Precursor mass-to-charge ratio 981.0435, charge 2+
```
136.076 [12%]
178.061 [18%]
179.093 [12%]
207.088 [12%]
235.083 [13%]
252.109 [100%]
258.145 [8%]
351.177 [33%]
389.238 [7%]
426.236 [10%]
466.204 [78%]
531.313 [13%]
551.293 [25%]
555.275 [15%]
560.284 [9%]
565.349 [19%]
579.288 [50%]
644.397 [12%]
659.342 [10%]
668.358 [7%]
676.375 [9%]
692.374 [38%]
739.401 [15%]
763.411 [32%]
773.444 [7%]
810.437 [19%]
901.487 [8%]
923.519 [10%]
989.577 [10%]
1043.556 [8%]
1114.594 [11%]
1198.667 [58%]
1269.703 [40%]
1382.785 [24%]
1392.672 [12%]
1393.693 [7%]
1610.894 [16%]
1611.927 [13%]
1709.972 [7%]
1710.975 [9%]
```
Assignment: [Carbamidomethyl]-GHVDILAPTVQELAALEK
Estimated probability: 60%
Other possibilities: GH[Carbamidomethyl]VDILAPTVQELAALEK (15%)
These differ only in where the modification sits.
Peak identities, taking the likeliest candidate:
| m/z | ion |
|---|---|
| 252.109 | b(2) |
| 258.145 | y(2)-H2O |
| 351.177 | b(3) |
| 389.238 | y(3) |
| 426.236 | int(PTVQ) |
| 466.204 | b(4) |
| 531.313 | y(5) |
| 551.293 | a(5) |
| 555.275 | int(PTVQE) |
| 579.288 | b(5) |
| 644.397 | y(6) |
| 659.342 | b(12)^2 |
| 668.358 | int(PTVQEL) |
| 692.374 | b(6) |
| 763.411 | b(7) |
| 773.444 | y(7) |
| 1198.667 | y(11) |
| 1269.703 | y(12) |
| 1382.785 | y(13) |
| 1610.894 | y(15) |
| 1709.972 | y(16) |
| 1710.975 | y(16)+i |

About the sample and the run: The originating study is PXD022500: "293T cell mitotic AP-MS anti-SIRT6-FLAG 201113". Taxonomy: Homo sapiens. Conditions of this sample: strain: HEK293T; material: cells; treatment: paclitaxel (mitotic arrest); time: mitosis; medium: DMEM with 10% fetal bovine serum; extract: anti-FLAG immunoprecipitation, in-gel digest. Digestion of the proteins employed trypsin. How were the spectra acquired? On Q Exactive HF, using HCD.